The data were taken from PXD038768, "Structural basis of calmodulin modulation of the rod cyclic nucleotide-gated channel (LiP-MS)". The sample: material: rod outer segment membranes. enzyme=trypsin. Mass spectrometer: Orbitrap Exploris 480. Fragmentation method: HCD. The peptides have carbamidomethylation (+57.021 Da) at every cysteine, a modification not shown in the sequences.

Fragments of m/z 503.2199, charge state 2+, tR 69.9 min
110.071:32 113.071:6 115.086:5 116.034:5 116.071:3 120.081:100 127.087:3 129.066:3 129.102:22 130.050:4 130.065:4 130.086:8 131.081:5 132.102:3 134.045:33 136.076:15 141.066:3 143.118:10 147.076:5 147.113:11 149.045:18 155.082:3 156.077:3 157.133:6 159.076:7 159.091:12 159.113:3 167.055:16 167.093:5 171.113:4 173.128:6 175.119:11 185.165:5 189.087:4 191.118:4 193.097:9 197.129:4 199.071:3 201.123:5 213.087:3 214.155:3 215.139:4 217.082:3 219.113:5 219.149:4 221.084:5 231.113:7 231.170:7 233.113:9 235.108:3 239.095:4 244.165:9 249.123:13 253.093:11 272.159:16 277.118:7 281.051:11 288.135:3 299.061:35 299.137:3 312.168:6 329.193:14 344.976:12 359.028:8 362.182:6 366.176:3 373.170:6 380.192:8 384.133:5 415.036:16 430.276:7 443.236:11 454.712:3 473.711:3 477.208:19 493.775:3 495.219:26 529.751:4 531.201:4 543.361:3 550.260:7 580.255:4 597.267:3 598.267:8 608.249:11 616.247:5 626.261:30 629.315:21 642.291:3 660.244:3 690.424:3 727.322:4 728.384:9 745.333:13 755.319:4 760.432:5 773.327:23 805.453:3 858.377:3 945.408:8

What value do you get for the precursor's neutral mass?
Evaluating 2 × (m/z − 1.00728) gives 1004.425 Da.

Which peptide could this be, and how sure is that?
- ELHDMFVD	0.98

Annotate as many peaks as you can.
134.045 is y1; 233.113 is y2; 380.192 is b3; 495.219 is b4; 626.261 is b5; 773.327 is b6; 116.034 is y1-18; 858.377 is y7-18; 362.182 is b3-18; 477.208 is b4-18; 608.249 is b5-18; 755.319 is b6-18; 215.139 is a2; 598.267 is a5; 745.333 is a6; 366.176 is internal-LHD; 384.133 is internal-HDM; 531.201 is internal-HDMF; 110.071 is H immonium; 120.081 is F immonium